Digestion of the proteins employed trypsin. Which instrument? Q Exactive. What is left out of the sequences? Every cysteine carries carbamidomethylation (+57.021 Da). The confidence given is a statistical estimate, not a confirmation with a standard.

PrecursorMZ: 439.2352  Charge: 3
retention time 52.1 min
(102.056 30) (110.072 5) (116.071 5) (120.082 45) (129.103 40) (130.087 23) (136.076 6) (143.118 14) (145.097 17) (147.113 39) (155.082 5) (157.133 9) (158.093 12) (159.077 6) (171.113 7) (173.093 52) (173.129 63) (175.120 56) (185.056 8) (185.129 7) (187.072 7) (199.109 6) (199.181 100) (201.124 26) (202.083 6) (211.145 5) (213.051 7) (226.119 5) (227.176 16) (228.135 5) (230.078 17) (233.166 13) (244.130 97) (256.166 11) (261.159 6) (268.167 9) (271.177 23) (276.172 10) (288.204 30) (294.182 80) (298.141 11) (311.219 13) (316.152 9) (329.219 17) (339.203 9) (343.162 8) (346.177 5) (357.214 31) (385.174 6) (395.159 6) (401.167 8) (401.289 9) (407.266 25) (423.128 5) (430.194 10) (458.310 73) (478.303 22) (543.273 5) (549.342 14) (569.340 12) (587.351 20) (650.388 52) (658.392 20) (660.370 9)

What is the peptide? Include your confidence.
#1 SLDNLDAEGIIR (99%)

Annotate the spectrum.
y1 at 175.120; y2 at 288.204; y3 at 401.289; y4 at 458.310; y5 at 587.351; y5^2+ at 294.182; y6 at 658.392; b2 at 201.124; b3 at 316.152; b4 at 430.194; y1-NH3 at 158.093; y2-NH3 at 271.177; y5-H2O at 569.340; b3-H2O at 298.141; a2 at 173.129; internal-LDN at 343.162; imm. E at 102.056

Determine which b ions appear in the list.
b2, b3 and b4.

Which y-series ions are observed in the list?
y1, y2, y3, y4, y5 and y6.

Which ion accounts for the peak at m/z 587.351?
That peak, m/z 587.351, is y5: the last 5 residues (EGIIR), charge 1+.